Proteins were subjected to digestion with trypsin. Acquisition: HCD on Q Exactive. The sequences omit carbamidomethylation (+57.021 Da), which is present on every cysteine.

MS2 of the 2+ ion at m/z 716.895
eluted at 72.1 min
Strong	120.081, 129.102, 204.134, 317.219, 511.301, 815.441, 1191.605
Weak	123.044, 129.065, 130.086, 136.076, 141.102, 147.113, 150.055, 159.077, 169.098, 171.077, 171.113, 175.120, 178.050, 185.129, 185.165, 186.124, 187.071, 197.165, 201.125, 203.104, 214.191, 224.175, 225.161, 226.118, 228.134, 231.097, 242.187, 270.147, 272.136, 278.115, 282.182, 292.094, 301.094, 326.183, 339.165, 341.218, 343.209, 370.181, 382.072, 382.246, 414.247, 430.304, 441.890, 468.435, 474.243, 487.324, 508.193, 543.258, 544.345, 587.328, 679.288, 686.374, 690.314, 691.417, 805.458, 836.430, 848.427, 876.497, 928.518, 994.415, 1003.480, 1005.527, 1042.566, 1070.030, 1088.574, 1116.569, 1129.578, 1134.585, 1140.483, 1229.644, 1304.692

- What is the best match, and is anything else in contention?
  - KIGEEANFGGLLGK, probability 99%

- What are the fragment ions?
  imm(F) 120.081, y(1)-18 129.102, y(1)-17 130.086, y(1) 147.113, y(2)-18 186.124, y(2) 204.134, a(2) 214.191, b(2)-18 224.175, b(2)-17 225.161, internal GGL 228.134, b(2) 242.187, b(3)-17 282.182, y(3) 317.219, internal GGLL 341.218, y(4) 430.304, y(5) 487.324, y(6) 544.345, y(7) 691.417, y(8) 805.458, y(9) 876.497, b(10) 1003.480, y(10) 1005.527, a(11) 1088.574, b(11) 1116.569, y(11) 1134.585, y(12) 1191.605, b(12) 1229.644, y(13) 1304.692

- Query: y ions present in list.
  y1, y2, y3, y4, y5, y6, y7, y8, y9, y10, y11, y12 and y13.

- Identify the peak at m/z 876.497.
  Ion y(9) is the peak at m/z 876.497: the last 9 residues (ANFGGLLGK), charge 1+.

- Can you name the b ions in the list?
  b2, b10, b11 and b12.